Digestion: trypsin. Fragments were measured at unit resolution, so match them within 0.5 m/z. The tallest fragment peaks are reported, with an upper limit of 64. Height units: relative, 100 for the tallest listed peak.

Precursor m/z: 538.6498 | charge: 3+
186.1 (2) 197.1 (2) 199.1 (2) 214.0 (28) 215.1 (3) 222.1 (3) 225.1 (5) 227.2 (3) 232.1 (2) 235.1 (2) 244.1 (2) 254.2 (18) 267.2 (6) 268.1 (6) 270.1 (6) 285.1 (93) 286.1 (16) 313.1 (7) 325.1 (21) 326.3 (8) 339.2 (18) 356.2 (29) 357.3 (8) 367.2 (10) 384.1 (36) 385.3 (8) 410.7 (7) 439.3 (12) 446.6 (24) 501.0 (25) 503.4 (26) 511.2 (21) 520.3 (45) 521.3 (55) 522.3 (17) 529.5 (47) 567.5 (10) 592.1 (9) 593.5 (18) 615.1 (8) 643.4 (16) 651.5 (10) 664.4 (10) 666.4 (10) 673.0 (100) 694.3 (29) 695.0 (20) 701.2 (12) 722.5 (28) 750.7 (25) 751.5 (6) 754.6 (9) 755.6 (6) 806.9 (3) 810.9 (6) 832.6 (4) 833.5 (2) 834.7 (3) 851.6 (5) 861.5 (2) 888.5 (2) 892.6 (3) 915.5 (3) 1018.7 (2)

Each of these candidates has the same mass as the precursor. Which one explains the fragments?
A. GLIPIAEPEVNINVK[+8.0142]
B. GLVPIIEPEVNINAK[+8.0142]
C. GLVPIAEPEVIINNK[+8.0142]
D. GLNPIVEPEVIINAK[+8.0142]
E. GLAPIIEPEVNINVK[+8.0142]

B, peptide GLVPIIEPEVNINAK[+8.0142]. How many b and y ions match? 3 for A, 11 for B, 5 for C, 5 for D and 4 for E.

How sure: very strong, 98%
Peak identities:
y4^2: 227.2
y5: 567.5
y6: 666.4
y8: 892.6
y8^2: 446.6
y9^2: 511.2
y12^2: 673.0
b3: 270.1
b4: 367.2
b6: 593.5
b13^2: 695.0
a4: 339.2
b7 or y13^2: 722.5